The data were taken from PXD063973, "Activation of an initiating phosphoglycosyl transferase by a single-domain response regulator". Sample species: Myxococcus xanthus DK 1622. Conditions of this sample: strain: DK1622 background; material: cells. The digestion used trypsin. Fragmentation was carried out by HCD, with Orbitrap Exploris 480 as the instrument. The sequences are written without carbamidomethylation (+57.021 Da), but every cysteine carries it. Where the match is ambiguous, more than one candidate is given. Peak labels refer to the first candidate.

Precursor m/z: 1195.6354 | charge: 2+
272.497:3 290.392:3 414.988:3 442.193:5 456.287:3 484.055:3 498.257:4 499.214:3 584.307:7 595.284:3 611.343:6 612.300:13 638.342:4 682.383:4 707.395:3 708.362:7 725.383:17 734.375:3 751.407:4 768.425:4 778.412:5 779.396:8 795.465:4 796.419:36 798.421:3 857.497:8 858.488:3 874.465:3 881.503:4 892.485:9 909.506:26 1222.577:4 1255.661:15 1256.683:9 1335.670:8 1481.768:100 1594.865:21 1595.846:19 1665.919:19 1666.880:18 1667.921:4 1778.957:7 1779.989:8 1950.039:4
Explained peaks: y8 at 857.497; y12 at 1255.661; y14 at 1481.768; y15 at 1594.865; y17 at 1778.957; b4 at 442.193; b5 at 499.214; b6 at 612.300; b7 at 725.383; b8 at 796.419; b9 at 909.506; b7-NH3 at 708.362; b8-H2O at 778.412; b8-NH3 at 779.396; b9-NH3 at 892.485; a6 at 584.307; a8 at 768.425; int PETGL at 498.257; int PETGLL at 611.343
Candidate sequences: {"NPETGLLALPEPTEAGPAQMLIK": "good, 90%"}
Mods: none | Error: -0.0 ppm | Intensity explained: 67% | Cleavages seen: 8 of 22 | Protein: Lipoprotein (MXAN_7039, Q1CWS1) | Location: 304-326 | Organism: Myxococcus xanthus